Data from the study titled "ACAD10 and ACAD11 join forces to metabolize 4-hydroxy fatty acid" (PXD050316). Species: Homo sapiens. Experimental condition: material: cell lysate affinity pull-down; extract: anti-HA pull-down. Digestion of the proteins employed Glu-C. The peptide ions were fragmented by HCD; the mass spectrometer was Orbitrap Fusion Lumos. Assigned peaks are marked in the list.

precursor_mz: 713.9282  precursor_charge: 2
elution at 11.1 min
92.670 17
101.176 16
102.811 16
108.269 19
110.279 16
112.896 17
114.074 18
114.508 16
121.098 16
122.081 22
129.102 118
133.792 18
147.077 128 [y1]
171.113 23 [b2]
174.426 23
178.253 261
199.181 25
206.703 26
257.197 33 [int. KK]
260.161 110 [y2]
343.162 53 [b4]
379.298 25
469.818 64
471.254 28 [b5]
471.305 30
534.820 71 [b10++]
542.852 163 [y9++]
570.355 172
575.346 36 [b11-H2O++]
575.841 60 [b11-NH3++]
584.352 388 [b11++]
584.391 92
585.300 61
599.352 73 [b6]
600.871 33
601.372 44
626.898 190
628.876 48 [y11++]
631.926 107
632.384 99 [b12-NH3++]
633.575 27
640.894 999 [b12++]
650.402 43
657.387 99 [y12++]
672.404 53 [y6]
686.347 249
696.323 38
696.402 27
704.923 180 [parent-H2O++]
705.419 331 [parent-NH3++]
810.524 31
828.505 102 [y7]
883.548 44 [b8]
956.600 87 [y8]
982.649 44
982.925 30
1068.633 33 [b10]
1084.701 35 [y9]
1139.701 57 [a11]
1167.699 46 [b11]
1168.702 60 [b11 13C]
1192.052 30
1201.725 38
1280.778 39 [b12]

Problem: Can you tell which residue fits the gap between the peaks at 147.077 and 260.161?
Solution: Between the peaks lies a gap of 113.084, matching leucine or isoleucine (L/I), for which the residue mass is 113.084.

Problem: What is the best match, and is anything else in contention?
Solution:
#1 LGGDKKRKGQVIQ	99%

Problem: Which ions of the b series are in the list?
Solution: b2, b4, b5, b6, b8, b10, b11 and b12.

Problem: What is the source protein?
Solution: Large ribosomal subunit protein eL42 (RPL36A, P83881), residues 93 to 105; the same sequence is also encoded elsewhere (other genes: 1).

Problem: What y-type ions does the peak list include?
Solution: y1, y2, y6, y7, y8, y9, y11 and y12.

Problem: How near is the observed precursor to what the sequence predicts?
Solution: theoretical_mz=713.9281; error=+0.2 ppm.